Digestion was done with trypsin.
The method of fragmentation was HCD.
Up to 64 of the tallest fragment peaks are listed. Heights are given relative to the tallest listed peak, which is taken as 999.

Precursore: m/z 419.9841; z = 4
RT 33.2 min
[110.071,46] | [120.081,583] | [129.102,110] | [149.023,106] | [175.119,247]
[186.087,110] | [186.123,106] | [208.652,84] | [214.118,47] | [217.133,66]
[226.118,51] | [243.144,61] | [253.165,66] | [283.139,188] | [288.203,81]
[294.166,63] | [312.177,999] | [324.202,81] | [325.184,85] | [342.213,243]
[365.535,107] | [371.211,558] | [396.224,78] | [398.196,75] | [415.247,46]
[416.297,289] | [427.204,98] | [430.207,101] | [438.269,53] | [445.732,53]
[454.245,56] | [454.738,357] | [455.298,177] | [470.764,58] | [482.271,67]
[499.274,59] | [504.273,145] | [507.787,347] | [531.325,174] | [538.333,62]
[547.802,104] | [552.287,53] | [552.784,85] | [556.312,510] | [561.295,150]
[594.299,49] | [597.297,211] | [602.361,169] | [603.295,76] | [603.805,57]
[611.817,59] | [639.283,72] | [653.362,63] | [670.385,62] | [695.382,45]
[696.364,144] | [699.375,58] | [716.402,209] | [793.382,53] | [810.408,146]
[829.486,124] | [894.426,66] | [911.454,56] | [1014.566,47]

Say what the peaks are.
[(110.071, "Imm-H"), (175.119, "y1"), (226.118, "b2-NH3"), (243.144, "b2"), (294.166, "y2-H2O"), (312.177, "y2"), (324.202, "b3-H2O"), (325.184, "b3-NH3"), (342.213, "b3"), (398.196, "y6++"), (427.204, "y3"), (438.269, "b4-NH3"), (445.732, "y7-H2O++"), (454.738, "y7++"), (455.298, "b4"), (482.271, "LRPD internal"), (504.273, "y8++"), (538.333, "b5-H2O"), (552.287, "y9-H2O++"), (552.784, "y9-NH3++"), (561.295, "y9++"), (611.817, "y10++"), (639.283, "y5"), (653.362, "b6-NH3"), (670.385, "b6")]

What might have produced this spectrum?
KNVLTNVLRPDN[Deamidated]HR - 99%

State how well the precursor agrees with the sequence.
The calculated value is m/z 419.9852, and the resulting error is -2.7 ppm.

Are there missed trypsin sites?
The count is 1, after K1.

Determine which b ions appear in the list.
b2, b3, b4 and b6.

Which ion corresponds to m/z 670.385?
The peak at m/z 670.385 is b6: the first 6 residues (KNVLTN), charge 1+.